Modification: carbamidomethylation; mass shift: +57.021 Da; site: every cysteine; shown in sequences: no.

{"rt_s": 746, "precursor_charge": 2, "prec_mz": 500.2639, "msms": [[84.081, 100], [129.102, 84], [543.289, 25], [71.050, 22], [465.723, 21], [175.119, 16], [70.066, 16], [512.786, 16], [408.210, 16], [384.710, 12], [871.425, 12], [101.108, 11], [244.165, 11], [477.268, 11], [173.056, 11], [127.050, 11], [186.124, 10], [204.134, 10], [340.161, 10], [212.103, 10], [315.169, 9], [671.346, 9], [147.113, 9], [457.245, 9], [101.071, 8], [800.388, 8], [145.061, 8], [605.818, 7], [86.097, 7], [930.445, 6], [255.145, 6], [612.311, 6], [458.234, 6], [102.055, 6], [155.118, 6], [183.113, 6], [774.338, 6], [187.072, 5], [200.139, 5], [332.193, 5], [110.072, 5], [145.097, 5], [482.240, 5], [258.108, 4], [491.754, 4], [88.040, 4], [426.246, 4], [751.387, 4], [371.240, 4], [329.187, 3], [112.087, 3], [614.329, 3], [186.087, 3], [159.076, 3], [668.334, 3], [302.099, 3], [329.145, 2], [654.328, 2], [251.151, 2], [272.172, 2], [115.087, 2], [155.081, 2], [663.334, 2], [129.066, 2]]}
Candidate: KAEGAPNQGK
Certainty: 99%
Error: -1.3 ppm
Matched intensity: 57%
Bonds covered: 8 of 9
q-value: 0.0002
Protein match: Ribosome-binding protein 1 (RRBP1, Q28298)
Precursor neutral mass: 998.513 Da
Residues whose order the peaks leave open: P6-N7
Annotated peaks: {"Imm-K-17": 84.081, "y1-18": 129.102, "y5": 543.289, "Imm-P": 70.066, "y9": 871.425, "a1": 101.108, "y2-18": 186.124, "y2": 204.134, "internal PNQ": 340.161, "y3-17": 315.169, "y7": 671.346, "y1": 147.113, "b5": 457.245, "Imm-Q": 101.071, "y8": 800.388, "Imm-E": 102.055, "b2-17": 183.113, "b2": 200.139, "y3": 332.193, "internal AEG": 258.108, "p-17^2": 491.754, "y6": 614.329, "b7": 668.334, "internal AEGA": 329.145, "y7-17": 654.328}

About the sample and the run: Origin (species): Canis lupus familiaris. Experimental condition: strain: adipose-derived mesenchymal stem cells; material: secretome (conditioned culture medium); health: healthy donor; medium: serum-free DMEM low glucose, 48 h; extract: TCA/deoxycholate protein precipitation, trypsin digest. Cleaved with trypsin. Instrument used: Q Exactive Plus.